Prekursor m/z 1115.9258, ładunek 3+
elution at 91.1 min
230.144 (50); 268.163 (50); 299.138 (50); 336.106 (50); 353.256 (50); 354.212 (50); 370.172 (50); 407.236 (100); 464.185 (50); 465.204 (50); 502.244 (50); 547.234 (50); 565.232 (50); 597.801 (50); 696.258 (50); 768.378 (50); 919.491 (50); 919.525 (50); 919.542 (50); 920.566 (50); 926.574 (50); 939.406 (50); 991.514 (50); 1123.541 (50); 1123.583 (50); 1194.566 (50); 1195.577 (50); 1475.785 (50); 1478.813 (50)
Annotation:
PSN internal 299.138
APSN internal 370.172
y3 407.236
b4 464.185
b5-H2O 547.234
b5 565.232
y8 919.491
b8 939.406
b10 1123.541
b11 1194.566
b11+i 1195.577
Best match: (pyro)-QHSQTM(ox)INALAPALPGLIGGSADLAPSNLTLM(ox)K
Estimated confidence: 60%
Neutral mass: 3344.756 Da

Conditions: Sample from Chlamydomonas reinhardtii. Enzymatic digestion was performed using trypsin. Instrument: TripleTOF 5600.